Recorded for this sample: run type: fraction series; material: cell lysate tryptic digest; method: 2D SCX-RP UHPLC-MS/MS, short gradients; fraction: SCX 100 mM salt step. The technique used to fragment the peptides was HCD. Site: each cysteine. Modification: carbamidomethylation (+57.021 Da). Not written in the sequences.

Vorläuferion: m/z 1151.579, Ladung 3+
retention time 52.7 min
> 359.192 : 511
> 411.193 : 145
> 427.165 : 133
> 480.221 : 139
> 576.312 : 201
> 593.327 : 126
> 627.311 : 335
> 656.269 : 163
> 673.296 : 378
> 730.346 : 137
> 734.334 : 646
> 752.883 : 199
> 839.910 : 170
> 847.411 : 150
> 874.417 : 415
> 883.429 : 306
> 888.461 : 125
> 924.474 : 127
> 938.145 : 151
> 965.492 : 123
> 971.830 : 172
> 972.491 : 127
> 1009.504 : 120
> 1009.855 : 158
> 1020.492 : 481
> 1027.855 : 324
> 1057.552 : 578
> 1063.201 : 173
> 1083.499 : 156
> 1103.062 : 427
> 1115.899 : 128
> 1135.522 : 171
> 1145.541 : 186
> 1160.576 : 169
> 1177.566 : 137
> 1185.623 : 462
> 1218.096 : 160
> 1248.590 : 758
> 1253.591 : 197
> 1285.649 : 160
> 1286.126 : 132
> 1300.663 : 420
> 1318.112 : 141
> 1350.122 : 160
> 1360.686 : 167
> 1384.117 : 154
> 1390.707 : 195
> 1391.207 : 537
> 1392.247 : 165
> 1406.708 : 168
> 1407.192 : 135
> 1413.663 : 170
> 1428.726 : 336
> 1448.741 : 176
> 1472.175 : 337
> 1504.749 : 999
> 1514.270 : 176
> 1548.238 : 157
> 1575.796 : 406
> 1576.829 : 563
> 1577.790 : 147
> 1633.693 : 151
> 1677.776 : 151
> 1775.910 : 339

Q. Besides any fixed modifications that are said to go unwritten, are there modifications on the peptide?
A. No, none to report.

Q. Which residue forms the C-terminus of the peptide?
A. Phenylalanine (F).

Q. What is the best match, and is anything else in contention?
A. LSGDWNPLHIDPNFASLAGFDKPILHGLCTF (0.99)

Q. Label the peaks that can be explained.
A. y3 (427.165) | internal-PLHID (576.312) | y10^2 (593.327) | b6-17 (656.269) | b6 (673.296) | b13^2 (730.346) | y6 (734.334) | y13^2 (752.883) | y7 (847.411) | b16-17^2 (874.417) | b8 (883.429) | y16^2 (888.461) | b9 (1020.492) | y9 (1057.552) | y20^2 (1103.062) | y21^2 (1160.576) | y10 (1185.623) | b11 (1248.590) | y23^2 (1285.649) | y11 (1300.663) | y25^2 (1390.707) | y25^2 M+1 (1391.207) | b26^2 (1428.726) | b27-17^2 (1448.741) | y13 (1504.749) | y14 (1575.796) | b15 (1677.776) | y16 (1775.910)

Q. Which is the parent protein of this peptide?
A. Peroxisomal multifunctional enzyme type 2 (HSD17B4, P51659), residues 507 to 537.

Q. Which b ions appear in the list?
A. b6, b8, b9, b11, b13, b15 and b26.

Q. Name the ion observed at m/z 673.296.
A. The peak at m/z 673.296 is assigned to b6, which represents the first 6 residues (LSGDWN), charge 1+.

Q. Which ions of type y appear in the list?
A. y3, y6, y7, y9, y10, y11, y13, y14, y16, y20, y21, y23 and y25.